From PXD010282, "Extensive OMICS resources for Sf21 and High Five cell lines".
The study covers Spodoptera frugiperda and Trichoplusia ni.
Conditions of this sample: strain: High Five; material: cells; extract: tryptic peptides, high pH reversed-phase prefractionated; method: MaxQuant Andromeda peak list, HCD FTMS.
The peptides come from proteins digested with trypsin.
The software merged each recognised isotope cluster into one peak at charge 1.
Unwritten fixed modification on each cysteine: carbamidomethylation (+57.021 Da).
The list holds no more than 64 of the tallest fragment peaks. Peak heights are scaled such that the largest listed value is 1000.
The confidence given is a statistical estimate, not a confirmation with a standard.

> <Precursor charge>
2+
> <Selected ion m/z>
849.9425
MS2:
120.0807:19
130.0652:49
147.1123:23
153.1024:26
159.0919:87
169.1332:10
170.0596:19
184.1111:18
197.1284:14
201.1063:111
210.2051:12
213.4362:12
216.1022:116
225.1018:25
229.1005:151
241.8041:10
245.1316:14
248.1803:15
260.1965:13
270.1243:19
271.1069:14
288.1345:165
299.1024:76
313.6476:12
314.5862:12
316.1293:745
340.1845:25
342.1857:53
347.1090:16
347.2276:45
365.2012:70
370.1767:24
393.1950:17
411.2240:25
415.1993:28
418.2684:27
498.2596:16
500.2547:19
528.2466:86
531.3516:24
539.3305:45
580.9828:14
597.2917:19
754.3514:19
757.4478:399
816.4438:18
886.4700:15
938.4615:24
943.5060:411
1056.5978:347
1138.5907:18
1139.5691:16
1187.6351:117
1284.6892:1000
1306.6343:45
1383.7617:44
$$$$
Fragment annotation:
y1: 147.1123
imm(W): 159.0919
internal VP-28: 169.1332
internal VP: 197.1284
internal PM-28: 201.1063
internal PM: 229.1005
internal ML: 245.1316
y2: 260.1965
a2: 288.1345
b2: 316.1293
internal PEL: 340.1845
internal PML: 342.1857
y3: 347.2276
internal PELA: 411.2240
b3: 415.1993
y4: 418.2684
internal PELAS: 498.2596
internal PMLGE: 528.2466
y5: 531.3516
y7: 757.4478
y9: 943.5060
y10: 1056.5978
y11: 1187.6351
y12: 1284.6892
y13: 1383.7617
Interpretation: WEVPMLGEPELASLK, probability 0.99
PTMs: none
Monoisotopic mass: 1697.8698 Da
Share of listed intensity explained: 83%
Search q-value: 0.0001
From protein: Bifunctional glutamate/proline--tRNA ligase (LOC113498448, A0A7E5W0U1)
Location: 652-666
Species: Trichoplusia ni
Precursor neutral mass: 1697.870 Da
Order not shown by the fragments: W1-E2, G7-E8, P9-E10